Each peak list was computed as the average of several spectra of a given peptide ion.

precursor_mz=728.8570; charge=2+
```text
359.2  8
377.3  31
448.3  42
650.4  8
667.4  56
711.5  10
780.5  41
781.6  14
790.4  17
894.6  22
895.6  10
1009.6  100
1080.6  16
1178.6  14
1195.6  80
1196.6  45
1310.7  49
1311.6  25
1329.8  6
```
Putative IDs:
  RFTYVLNDADDK (99%)
PTMs: none
Molecular formula: C64H97N17O22
Theoretical neutral mass: 1455.6994 Da
Share of listed intensity explained: 97%
Backbone bonds with an ion: 7 of 11
Order not fixed by the main ion series: R1-V5
Peak annotations:
  359.2 y3-18
  377.3 y3 or a3
  448.3 y4
  650.4 b5-17
  667.4 b5
  780.5 b6
  781.6 b6+i
  790.4 y7
  894.6 b7
  895.6 b7+i
  1009.6 b8
  1080.6 b9
  1178.6 b10-17
  1195.6 b10
  1196.6 b10+i
  1310.7 b11
  1311.6 b11+i

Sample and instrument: The sample comes from Zea mays. Fragmented by HCD. Low-resolution MS/MS; allow 0.5 m/z on fragment masses.